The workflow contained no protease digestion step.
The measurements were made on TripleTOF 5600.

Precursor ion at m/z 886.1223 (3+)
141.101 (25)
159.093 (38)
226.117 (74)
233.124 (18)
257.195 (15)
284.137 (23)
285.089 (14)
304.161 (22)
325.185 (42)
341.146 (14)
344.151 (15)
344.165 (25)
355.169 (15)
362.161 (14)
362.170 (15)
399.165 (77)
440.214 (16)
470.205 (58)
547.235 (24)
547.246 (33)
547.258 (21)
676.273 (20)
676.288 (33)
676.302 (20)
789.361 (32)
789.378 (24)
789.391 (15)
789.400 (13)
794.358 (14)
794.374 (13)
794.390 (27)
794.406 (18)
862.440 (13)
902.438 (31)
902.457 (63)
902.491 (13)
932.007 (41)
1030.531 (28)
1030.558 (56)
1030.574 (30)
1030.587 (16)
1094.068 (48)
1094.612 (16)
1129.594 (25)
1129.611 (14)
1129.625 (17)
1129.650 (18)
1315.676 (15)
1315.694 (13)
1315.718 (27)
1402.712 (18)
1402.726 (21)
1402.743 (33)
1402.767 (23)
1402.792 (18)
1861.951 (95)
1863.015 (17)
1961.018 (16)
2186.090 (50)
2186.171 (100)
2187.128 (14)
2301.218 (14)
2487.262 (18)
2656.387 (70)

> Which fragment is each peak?
141.101 [a(2)]; 159.093 [imm. W]; 304.161 [y(2)]; 325.185 [internal-PQV]; 341.146 [internal-DPQ]; 344.165 [internal-PYT-H2O]; 355.169 [b(3)]; 362.170 [internal-PYT]; 399.165 [internal-PWD]; 440.214 [internal-DPQV]; 470.205 [b(4)]; 547.246 [y(5)]; 676.288 [y(6)]; 789.378 [y(7)]; 794.390 [b(7)]; 862.440 [y(22)³⁺]; 902.457 [y(8)]; 932.007 [y(16)²⁺]; 1030.558 [y(9)]; 1094.068 [y(19)²⁺]; 1129.625 [y(10)]; 1315.694 [y(11)]; 1402.726 [y(12)]; 1863.015 [y(16)]; 2187.128 [y(19)]

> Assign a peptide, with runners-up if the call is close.
APWDPQVPYTVSWVKLLEGGEER [99%]